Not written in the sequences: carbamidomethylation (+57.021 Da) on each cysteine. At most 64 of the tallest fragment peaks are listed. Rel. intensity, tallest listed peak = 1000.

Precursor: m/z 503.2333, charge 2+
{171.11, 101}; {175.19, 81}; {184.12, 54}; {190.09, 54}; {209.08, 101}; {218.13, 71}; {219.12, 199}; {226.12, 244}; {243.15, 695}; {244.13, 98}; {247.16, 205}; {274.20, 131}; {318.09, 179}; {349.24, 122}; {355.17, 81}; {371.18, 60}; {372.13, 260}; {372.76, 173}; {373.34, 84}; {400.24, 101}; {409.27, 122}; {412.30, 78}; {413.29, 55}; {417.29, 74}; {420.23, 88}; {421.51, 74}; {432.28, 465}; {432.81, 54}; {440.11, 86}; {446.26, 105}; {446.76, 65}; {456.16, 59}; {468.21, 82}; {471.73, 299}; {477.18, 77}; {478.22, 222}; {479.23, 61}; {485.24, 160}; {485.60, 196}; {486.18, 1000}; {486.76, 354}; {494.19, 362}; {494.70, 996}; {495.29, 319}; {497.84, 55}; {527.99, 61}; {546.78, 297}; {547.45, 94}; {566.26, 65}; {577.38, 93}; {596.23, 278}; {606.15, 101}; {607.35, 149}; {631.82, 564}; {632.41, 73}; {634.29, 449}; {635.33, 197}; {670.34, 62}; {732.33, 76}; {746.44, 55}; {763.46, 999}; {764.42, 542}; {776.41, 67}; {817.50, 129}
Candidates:
* NQEGVEMAK [99%]
Modified residues: none
Elemental formula: C40H68N12O16S
Precursor error: -7.6 ppm
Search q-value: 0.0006
Taxon: Prymnesium parvum
Neutral mass: 1004.452 Da
Stretches of unproven order: A8-K9
Identified fragments:
{171.11, 101} [n/a]; {175.19, 81} [n/a]; {184.12, 54} [n/a]; {190.09, 54} [n/a]; {209.08, 101} [n/a]; {218.13, 71} [y2]; {219.12, 199} [n/a]; {226.12, 244} [b2-NH3]; {243.15, 695} [b2]; {244.13, 98} [n/a]; {247.16, 205} [n/a]; {274.20, 131} [n/a]; {318.09, 179} [n/a]; {349.24, 122} [y3]; {355.17, 81} [b3-NH3]; {371.18, 60} [n/a]; {372.13, 260} [b3]; {372.76, 173} [n/a]; {373.34, 84} [n/a]; {400.24, 101} [n/a]; {409.27, 122} [n/a]; {412.30, 78} [n/a]; {413.29, 55} [n/a]; {417.29, 74} [n/a]; {420.23, 88} [n/a]; {421.51, 74} [n/a]; {432.28, 465} [n/a]; {432.81, 54} [n/a]; {440.11, 86} [n/a]; {446.26, 105} [y8(2+)]; {446.76, 65} [n/a]; {456.16, 59} [n/a]; {468.21, 82} [n/a]; {471.73, 299} [n/a]; {477.18, 77} [n/a]; {478.22, 222} [y4]; {479.23, 61} [y4 isotope]; {485.24, 160} [n/a]; {485.60, 196} [n/a]; {486.18, 1000} [n/a]; {486.76, 354} [n/a]; {494.19, 362} [n/a]; {494.70, 996} [p-H2O(2+)]; {495.29, 319} [n/a]; {497.84, 55} [n/a]; {527.99, 61} [n/a]; {546.78, 297} [n/a]; {547.45, 94} [n/a]; {566.26, 65} [n/a]; {577.38, 93} [y5]; {596.23, 278} [n/a]; {606.15, 101} [n/a]; {607.35, 149} [n/a]; {631.82, 564} [n/a]; {632.41, 73} [n/a]; {634.29, 449} [y6]; {635.33, 197} [y6 isotope]; {670.34, 62} [n/a]; {732.33, 76} [n/a]; {746.44, 55} [n/a]; {763.46, 999} [y7]; {764.42, 542} [y7 isotope]; {776.41, 67} [n/a]; {817.50, 129} [n/a]

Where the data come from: Organism: Prymnesium parvum. Recorded for this sample: strain: 12B1; material: lyophilized cell pellet; extract: tryptic peptides (urea/SDS lysate). The proteins were cleaved with trypsin. Acquisition details: instrument Orbitrap Fusion, fragmentation CID. Fragment masses are of low resolution, good to about 0.5 m/z.